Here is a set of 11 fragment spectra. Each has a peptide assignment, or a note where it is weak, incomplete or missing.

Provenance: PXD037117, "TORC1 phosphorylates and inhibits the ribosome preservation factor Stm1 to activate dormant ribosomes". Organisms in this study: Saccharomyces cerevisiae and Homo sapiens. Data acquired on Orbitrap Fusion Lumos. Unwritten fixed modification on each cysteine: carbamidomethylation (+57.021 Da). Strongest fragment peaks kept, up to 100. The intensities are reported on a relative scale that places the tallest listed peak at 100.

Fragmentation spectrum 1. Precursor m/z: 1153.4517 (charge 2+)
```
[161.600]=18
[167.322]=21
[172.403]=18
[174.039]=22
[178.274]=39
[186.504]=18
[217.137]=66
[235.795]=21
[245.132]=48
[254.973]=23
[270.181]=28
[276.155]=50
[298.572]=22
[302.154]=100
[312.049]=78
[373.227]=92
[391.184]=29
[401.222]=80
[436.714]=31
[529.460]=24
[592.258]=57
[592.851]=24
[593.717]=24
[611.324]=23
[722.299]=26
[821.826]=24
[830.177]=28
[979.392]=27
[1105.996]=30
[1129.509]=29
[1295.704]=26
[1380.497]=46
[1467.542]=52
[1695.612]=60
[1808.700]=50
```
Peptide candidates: not identified

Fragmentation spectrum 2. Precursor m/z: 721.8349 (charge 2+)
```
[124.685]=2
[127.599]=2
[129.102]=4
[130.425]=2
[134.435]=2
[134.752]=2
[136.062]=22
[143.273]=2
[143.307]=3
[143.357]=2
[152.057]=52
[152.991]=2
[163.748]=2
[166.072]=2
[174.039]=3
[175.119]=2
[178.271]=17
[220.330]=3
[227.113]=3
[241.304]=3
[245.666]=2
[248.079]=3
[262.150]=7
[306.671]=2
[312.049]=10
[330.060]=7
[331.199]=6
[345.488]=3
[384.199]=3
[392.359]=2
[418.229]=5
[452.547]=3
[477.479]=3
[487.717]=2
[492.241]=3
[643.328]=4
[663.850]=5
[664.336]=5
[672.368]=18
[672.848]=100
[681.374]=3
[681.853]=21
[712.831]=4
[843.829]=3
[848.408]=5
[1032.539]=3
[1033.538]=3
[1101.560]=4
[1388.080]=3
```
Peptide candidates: {"SRS[Phospho]AINIETESR": "75%", "S[Phospho]RSAINIETESR": "20%"}
Peak assignments (best match):
175.119  y1
227.113  b2-17
262.150  y2
384.199  b4-98
492.241  y4
672.848  p-98^2
712.831  p-18^2
848.408  y7
1032.539  y9
1033.538  y9 isotope
1101.560  y10-98

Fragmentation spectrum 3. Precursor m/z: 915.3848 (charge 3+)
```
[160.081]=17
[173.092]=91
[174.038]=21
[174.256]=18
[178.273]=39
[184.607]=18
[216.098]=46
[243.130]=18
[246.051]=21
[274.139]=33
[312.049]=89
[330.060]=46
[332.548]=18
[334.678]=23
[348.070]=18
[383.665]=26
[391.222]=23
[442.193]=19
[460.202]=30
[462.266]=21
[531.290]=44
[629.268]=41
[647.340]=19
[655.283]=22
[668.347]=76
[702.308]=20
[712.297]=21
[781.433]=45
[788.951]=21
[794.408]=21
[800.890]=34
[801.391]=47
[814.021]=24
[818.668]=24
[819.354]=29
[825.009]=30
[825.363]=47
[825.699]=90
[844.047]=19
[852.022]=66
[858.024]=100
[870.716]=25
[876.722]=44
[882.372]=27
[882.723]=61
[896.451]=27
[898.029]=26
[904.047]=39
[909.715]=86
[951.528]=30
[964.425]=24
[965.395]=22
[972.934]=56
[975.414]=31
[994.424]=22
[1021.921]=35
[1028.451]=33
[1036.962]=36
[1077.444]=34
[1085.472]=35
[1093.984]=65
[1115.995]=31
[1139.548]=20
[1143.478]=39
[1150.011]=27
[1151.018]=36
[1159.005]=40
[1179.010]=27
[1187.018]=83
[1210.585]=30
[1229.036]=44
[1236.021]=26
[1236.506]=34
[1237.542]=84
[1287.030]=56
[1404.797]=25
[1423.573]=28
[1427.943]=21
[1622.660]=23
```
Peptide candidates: {"TATGENQNDDFKDANEDLHS[Phospho]LSSR": "70%", "TATGENQNDDFKDANEDLHSLSS[Phospho]R": "15%", "TATGENQNDDFKDANEDLHSLS[Phospho]SR": "15%"}
Peak assignments (best match):
173.092  b2
274.139  b3
334.678  y6-98^2
383.665  y6^2
391.222  y7-98^2
442.193  b5-18
460.202  b5
462.266  y4
531.290  y5-98
629.268  y5
668.347  y6-98
702.308  b7
712.297  y12^2
781.433  y7-98
800.890  y14-98^2
801.391  y14-98^2 isotope
858.024  y22^3
882.723  p-98^3
896.451  y8-98
909.715  p-17^3
972.934  y17-98^2
994.424  y8
1021.921  y17^2
1036.962  y18-98^2
1077.444  y18-17^2
1093.984  y19-98^2
1139.548  y10-98
1187.018  y21-98^2
1210.585  y11-98
1236.021  y21^2
1236.506  b23-98^2
1237.542  y10
1423.573  y12

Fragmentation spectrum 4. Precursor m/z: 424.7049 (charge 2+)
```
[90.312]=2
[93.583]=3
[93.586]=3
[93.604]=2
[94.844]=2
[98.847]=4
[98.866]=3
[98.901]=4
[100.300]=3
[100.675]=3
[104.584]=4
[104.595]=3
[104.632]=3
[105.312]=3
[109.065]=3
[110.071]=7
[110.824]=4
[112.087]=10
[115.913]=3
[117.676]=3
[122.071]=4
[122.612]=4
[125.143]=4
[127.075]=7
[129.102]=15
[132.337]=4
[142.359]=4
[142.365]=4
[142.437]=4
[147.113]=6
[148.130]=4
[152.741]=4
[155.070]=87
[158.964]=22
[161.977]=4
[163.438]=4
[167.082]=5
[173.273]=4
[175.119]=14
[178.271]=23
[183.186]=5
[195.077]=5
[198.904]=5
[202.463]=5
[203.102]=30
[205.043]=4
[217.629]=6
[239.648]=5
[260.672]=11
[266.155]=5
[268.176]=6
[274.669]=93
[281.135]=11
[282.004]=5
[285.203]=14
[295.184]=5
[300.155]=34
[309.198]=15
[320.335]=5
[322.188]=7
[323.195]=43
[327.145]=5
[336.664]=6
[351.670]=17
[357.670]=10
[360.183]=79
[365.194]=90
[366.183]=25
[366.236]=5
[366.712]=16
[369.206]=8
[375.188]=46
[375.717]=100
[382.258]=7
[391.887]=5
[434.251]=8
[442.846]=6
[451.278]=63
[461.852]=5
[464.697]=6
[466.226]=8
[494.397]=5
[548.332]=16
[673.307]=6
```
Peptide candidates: no reliable match

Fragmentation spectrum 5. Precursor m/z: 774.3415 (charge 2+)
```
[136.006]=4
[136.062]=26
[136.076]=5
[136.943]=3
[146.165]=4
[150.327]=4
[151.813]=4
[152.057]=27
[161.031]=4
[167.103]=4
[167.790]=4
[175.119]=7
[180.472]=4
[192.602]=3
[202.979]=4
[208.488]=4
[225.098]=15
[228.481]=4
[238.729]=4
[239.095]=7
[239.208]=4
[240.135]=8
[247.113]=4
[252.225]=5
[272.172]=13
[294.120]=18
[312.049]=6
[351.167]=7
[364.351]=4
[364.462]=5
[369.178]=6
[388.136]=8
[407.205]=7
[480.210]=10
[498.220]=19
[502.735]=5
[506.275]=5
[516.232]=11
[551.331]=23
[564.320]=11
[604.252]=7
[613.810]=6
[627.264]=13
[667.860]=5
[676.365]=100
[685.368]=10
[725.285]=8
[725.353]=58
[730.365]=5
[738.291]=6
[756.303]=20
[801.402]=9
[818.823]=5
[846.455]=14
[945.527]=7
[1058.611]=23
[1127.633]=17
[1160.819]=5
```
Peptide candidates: {"SHS[Phospho]LVSHAPS[Phospho]IPR": "85%", "S[Phospho]HSLVSHAPS[Phospho]IPR": "15%"}
Peak assignments (best match):
175.119  y1
225.098  b2
272.172  y2
294.120  b3-98
407.205  b4-98
506.275  b5-98
551.331  y5-98
604.252  b5
725.353  p-98^2
730.365  b7-98
801.402  b8-98
846.455  y8-98
945.527  y9-98
1058.611  y10-98

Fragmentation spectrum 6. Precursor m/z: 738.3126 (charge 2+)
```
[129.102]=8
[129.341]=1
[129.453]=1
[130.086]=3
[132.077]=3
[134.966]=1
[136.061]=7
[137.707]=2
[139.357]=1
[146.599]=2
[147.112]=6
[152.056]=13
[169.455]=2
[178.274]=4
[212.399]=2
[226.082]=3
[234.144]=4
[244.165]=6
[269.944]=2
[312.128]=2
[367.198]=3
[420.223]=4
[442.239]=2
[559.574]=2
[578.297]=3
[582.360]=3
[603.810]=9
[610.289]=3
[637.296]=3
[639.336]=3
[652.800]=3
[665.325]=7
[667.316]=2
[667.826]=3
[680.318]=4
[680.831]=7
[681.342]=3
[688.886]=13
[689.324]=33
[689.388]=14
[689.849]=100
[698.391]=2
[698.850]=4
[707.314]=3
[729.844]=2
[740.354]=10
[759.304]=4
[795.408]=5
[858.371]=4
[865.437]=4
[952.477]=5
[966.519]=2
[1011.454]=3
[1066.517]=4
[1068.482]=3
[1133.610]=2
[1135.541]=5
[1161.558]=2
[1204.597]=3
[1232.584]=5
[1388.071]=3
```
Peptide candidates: {"NQS[Phospho]NSSISSAWSK": "99%"}
Peak assignments:
129.102  y1-18
130.086  y1-17
147.112  y1
226.082  b2-17
234.144  y2
312.128  b3-98
420.223  y3
578.297  y5
665.325  y6
689.324  p-98^2
865.437  y8
952.477  y9
1066.517  y10
1135.541  y11-98

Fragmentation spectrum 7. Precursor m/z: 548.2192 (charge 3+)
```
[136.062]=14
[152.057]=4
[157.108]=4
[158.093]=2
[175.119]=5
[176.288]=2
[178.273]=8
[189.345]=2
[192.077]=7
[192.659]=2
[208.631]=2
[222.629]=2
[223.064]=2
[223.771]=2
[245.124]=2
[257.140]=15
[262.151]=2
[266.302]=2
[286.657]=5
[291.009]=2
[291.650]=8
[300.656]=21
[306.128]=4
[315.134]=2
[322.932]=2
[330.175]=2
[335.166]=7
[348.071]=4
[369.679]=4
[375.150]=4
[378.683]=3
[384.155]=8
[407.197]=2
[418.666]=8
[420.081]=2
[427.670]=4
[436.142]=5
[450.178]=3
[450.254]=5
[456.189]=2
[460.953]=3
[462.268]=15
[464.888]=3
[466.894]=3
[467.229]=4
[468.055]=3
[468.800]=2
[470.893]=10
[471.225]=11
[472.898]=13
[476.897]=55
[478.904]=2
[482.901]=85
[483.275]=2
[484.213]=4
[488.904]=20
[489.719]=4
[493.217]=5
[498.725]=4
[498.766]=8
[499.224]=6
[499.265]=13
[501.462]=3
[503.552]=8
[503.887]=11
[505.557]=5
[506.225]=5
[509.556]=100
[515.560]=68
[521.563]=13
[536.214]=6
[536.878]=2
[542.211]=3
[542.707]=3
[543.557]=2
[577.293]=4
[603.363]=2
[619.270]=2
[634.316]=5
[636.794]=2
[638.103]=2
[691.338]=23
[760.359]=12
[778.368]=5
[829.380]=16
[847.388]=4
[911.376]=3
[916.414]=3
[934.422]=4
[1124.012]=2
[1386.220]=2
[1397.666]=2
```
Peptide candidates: {"RRMS[Phospho]SS[Phospho]SGGDSISR": "80%", "RRMS[Phospho]S[Phospho]SSGGDSISR": "10%", "RRMS[Phospho]SSS[Phospho]GGDSISR": "5%"}
Peak assignments (best match):
157.108  b2^2
158.093  y1-17
175.119  y1
222.629  b3^2
245.124  y2-17
257.140  b4-98^2
262.151  y2
300.656  b5-98^2
306.128  b4^2
384.155  b6-98^2
427.670  b7-98^2
462.268  y4
515.560  p-98^3
542.211  p-18^3
577.293  y5
634.316  y6
691.338  y7
760.359  y8-18
778.368  y8
847.388  y9-98
934.422  y10-98

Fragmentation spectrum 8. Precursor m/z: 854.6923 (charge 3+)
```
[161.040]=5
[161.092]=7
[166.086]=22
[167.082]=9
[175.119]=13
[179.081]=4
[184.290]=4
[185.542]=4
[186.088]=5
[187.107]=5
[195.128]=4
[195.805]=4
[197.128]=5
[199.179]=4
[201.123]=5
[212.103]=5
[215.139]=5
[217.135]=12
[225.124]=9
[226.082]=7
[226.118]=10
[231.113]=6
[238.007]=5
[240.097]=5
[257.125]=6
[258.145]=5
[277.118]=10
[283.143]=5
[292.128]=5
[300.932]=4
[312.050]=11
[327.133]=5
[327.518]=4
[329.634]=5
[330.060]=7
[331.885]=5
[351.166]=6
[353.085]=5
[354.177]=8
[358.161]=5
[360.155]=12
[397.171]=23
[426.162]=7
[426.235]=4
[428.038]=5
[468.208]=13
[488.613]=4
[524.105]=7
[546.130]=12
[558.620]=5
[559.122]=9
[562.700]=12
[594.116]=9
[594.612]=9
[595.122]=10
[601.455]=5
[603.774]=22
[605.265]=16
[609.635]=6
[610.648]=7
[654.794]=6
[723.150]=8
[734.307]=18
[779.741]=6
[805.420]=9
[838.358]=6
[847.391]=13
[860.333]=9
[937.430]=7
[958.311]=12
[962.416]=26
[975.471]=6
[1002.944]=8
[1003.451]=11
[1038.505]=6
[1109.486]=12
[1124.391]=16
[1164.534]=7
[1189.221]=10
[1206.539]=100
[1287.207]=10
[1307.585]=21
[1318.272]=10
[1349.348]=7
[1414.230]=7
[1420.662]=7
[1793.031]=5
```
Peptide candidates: {"ANS[Phospho]STSSENPSLTPFDIESNNDR": "30%", "ANSSTSS[Phospho]ENPSLTPFDIESNNDR": "25%", "ANSSTS[Phospho]SENPSLTPFDIESNNDR": "20%", "ANSST[Phospho]SSENPSLTPFDIESNNDR": "10%"}
Peak assignments (best match):
175.119  y1
186.088  b2
353.085  b3
358.161  int. DIE
360.155  int. PFD
603.774  y10^2
605.265  y5
734.307  y6
847.391  y7
860.333  b9-98
958.311  b9
962.416  y8
1002.944  y18-17^2
1003.451  y18-17^2 isotope
1109.486  y9
1124.391  b11-18
1206.539  y10
1307.585  y11
1420.662  y12

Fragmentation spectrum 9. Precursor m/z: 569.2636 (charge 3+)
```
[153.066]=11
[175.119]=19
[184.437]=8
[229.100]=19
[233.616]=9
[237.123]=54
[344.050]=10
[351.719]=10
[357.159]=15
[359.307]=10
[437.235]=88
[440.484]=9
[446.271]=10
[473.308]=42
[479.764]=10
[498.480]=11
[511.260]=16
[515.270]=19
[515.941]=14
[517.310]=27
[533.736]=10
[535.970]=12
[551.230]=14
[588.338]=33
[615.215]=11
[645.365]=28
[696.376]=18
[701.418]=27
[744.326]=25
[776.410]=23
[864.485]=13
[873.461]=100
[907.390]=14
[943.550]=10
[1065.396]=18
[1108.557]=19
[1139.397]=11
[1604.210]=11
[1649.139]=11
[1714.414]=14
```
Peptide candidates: no confident match

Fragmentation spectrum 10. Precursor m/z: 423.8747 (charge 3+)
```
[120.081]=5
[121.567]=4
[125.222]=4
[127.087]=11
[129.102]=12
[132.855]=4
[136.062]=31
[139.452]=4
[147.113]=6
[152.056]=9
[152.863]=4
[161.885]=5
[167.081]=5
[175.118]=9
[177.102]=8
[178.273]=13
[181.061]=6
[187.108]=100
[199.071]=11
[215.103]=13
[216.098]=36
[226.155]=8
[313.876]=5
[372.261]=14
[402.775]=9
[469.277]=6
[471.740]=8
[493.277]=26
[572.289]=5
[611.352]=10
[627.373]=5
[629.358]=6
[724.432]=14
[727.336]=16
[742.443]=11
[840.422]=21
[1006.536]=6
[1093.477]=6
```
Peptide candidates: {"DVSQITSS[Phospho]PKK": "70%", "DVSQITS[Phospho]SPKK": "20%", "DVSQIT[Phospho]SSPKK": "10%"}
Peak assignments (best match):
129.102  y1-18
147.113  y1
187.108  a2
215.103  b2
372.261  y3
629.358  y6-98
727.336  y6
742.443  y7-98
840.422  y7

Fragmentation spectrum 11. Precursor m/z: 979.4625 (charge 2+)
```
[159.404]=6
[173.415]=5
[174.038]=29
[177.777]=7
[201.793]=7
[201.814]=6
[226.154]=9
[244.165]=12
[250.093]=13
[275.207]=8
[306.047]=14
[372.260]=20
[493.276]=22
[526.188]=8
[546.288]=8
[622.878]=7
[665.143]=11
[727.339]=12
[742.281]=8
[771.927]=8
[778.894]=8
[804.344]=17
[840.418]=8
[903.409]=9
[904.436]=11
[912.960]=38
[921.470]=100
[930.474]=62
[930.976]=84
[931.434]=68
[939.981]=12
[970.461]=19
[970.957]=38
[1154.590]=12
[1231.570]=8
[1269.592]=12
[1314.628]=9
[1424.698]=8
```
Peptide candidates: unknown